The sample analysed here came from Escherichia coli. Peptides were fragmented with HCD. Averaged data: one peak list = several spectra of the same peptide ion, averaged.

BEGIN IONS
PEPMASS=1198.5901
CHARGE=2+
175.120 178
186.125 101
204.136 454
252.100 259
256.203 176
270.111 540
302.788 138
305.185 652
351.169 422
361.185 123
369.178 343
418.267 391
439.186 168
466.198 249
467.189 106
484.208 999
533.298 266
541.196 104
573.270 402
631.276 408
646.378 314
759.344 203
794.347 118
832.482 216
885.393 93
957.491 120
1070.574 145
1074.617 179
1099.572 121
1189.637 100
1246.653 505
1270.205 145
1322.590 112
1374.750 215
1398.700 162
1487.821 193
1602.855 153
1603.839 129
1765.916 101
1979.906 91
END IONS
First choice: (+57.02)-LIDQGDDAIAEVLNLWPDADR, 0.70 or LID(+57.02)QGDDAIAEVLNLWPDADR, 0.05 or LIDQGD(+57.02)DAIAEVLNLWPDADR, 0.05 or LIDQGDD(+57.02)AIAEVLNLWPDADR, 0.05
Peaks accounted for for the first candidate: 175.120 y_1+, 256.203 a_2+, 361.185 y_3+, 573.270 y_5+, 759.344 y_6+, 885.393 b_8+, 1099.572 y_9+, 1398.700 y_12+, 1979.906 y_18-H2O+